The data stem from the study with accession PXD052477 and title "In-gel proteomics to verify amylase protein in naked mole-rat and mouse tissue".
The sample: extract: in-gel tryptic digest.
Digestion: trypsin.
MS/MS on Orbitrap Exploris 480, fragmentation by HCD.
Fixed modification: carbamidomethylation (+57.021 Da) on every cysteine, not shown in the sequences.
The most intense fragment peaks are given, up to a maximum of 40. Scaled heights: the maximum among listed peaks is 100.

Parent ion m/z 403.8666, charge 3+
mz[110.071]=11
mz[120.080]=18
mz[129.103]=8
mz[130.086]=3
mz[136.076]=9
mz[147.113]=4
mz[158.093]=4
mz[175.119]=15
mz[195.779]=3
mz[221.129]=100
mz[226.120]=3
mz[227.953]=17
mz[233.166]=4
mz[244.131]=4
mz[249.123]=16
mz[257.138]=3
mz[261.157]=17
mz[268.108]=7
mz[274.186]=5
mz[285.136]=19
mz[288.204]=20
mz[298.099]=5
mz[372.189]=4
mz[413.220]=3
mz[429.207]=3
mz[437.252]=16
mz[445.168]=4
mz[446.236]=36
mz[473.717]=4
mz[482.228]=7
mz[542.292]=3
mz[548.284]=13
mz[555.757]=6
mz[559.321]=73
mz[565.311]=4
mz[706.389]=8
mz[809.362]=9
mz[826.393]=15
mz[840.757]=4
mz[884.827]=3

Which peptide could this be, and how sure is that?
1. VFHCTQYVR	0.99

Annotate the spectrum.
[(110.071, "immonium H"), (120.080, "immonium F"), (136.076, "immonium Y"), (158.093, "y1-NH3"), (175.119, "y1"), (274.186, "y2"), (437.252, "y3"), (445.168, "internal FHC"), (473.717, "y7-NH3++"), (482.228, "y7++"), (548.284, "y4-NH3"), (555.757, "y8++"), (565.311, "y4"), (809.362, "y6-NH3"), (826.393, "y6")]

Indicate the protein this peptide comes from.
Tryptophan 5-hydroxylase 1 (Tph1, P17532, Mus musculus), residues 252 to 260; the same sequence is also encoded elsewhere (other genes: 5).

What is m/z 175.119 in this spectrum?
mz=175.119; ion=y1; description=the last residue (R), charge 1+

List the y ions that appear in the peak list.
y1, y2, y3, y4, y6, y7 and y8.